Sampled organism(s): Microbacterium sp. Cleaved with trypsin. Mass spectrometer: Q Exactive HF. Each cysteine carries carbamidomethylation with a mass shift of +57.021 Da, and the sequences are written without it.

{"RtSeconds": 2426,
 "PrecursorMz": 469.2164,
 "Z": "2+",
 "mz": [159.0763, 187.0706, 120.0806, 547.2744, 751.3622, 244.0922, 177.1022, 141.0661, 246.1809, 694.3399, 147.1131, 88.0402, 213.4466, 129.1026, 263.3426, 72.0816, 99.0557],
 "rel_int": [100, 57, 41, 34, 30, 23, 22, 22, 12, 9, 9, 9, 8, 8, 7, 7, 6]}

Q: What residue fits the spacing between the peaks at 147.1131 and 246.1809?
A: gap=99.0678; residue=valine (V); residue mass=99.0684

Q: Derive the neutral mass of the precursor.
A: The calculation (m/z − 1.00728) × 2 returns 936.418 Da.

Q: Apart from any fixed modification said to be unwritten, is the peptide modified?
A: Negative.

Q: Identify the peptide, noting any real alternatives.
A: DAGFGDEVK
Match confidence: 0.99
Could also be: nothing close

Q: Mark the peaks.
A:
ion	m/z
imm V	72.0816
a1	88.0402
imm F	120.0806
y1-H2O	129.1026
y1	147.1131
a2	159.0763
b2	187.0706
b3	244.0922
y2	246.1809
y5	547.2744
y6	694.3399
y7	751.3622

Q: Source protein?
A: Glutamyl-tRNA(Gln) amidotransferase subunit A (gatA, A0AAD3X4W2, Microbacterium maritypicum), residues 355 to 363.

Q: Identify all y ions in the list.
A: y1, y2, y5, y6 and y7.

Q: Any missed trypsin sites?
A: Count: 0.

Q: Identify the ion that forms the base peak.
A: Peak at m/z 159.0763, assigned a2: the first 2 residues (DA), charge 1+, minus CO.